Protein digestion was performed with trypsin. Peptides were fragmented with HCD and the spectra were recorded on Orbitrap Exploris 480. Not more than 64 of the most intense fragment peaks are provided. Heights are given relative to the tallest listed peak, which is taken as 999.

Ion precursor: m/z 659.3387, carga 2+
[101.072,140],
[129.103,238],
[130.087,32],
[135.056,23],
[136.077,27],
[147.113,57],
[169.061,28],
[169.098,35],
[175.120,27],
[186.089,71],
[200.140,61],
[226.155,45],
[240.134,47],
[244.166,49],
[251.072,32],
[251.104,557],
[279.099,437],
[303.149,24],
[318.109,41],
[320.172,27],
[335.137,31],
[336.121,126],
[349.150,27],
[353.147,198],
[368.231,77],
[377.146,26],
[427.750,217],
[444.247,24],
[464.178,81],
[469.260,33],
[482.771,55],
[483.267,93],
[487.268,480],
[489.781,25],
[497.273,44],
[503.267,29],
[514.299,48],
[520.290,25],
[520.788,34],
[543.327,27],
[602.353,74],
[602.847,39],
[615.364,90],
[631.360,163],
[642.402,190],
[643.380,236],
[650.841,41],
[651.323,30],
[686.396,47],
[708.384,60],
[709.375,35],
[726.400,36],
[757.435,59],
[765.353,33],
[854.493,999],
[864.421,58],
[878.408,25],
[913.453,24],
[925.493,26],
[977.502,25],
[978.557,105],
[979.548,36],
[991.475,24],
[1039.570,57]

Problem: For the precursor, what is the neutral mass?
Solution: Taking the proton mass 1.00728 off the m/z and then multiplying by 2 gives 1316.663 Da.

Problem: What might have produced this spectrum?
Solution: DYGQPAAKPGWK
Confidence in the match: 0.99

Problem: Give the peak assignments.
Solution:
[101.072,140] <imm(Q)>,
[129.103,238] <y1-H2O>,
[130.087,32] <y1-NH3>,
[135.056,23] <?>,
[136.077,27] <imm(Y)>,
[147.113,57] <y1>,
[169.061,28] <?>,
[169.098,35] <PA internal>,
[175.120,27] <?>,
[186.089,71] <GQ internal>,
[200.140,61] <AK internal>,
[226.155,45] <KP internal>,
[240.134,47] <PAA internal>,
[244.166,49] <?>,
[251.072,32] <?>,
[251.104,557] <a2>,
[279.099,437] <b2>,
[303.149,24] <?>,
[318.109,41] <b3-H2O>,
[320.172,27] <?>,
[335.137,31] <?>,
[336.121,126] <b3>,
[349.150,27] <YGQ internal>,
[353.147,198] <?>,
[368.231,77] <PAAK internal>,
[377.146,26] <?>,
[427.750,217] <y8++>,
[444.247,24] <?>,
[464.178,81] <b4>,
[469.260,33] <y4-H2O>,
[482.771,55] <?>,
[483.267,93] <y9-NH3++>,
[487.268,480] <y4>,
[489.781,25] <?>,
[497.273,44] <?>,
[503.267,29] <?>,
[514.299,48] <?>,
[520.290,25] <y10++>,
[520.788,34] <?>,
[543.327,27] <?>,
[602.353,74] <?>,
[602.847,39] <?>,
[615.364,90] <y5>,
[631.360,163] <?>,
[642.402,190] <?>,
[643.380,236] <?>,
[650.841,41] <?>,
[651.323,30] <?>,
[686.396,47] <y6>,
[708.384,60] <?>,
[709.375,35] <?>,
[726.400,36] <?>,
[757.435,59] <y7>,
[765.353,33] <?>,
[854.493,999] <y8>,
[864.421,58] <?>,
[878.408,25] <?>,
[913.453,24] <?>,
[925.493,26] <?>,
[977.502,25] <?>,
[978.557,105] <?>,
[979.548,36] <?>,
[991.475,24] <?>,
[1039.570,57] <y10>

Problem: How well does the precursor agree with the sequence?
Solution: Theoretical m/z = 659.3329, thus error = +8.7 ppm.